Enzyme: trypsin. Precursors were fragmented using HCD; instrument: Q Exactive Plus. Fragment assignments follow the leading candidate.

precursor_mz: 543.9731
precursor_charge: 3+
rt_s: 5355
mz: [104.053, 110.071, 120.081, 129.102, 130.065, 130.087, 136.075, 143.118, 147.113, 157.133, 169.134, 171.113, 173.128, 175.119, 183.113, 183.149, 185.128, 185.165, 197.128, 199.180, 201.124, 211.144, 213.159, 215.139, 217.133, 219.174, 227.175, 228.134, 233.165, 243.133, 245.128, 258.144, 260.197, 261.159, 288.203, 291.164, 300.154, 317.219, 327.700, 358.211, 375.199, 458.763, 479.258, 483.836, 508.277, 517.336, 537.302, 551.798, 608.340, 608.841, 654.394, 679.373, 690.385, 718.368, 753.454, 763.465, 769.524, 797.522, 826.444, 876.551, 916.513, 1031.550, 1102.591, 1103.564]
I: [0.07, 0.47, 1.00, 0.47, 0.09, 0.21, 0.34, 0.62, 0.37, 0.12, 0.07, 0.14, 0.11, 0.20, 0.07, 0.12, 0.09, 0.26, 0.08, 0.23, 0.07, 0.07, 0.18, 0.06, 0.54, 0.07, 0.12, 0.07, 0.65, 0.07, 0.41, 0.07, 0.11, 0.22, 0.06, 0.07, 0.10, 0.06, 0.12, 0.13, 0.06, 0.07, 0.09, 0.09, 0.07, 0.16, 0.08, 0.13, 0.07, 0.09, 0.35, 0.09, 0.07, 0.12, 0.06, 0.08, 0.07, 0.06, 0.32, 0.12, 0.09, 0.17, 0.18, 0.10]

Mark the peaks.
120.081 imm(F), 233.165 FL-CO internal, 143.118 a2, 217.133 PF-CO internal, 129.102 y1-H2O, 110.071 imm(H), 245.128 PF internal, 147.113 y1, 654.394 y6, 136.075 imm(Y), 261.159 FL internal, 130.087 y1-NH3, 1102.591 y10, 1031.550 y9, 517.336 y5, 171.113 b2, 358.211 IPF internal, 551.798 y10²⁺, 327.700 y6²⁺, 183.149 IP-CO internal, 157.133 LA-CO internal, 173.128 SL-CO internal, 260.197 y2, 300.154 LAD internal, 185.128 LA internal, 608.841 y11²⁺ isotope, 183.113 SL-H2O internal, 608.340 y11²⁺, 458.763 y8²⁺, 211.144 IP internal, 201.124 SL internal, 258.144 SLG internal, 317.219 y3, 753.454 y7

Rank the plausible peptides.
GIPFLADYVHSLGLK (0.99)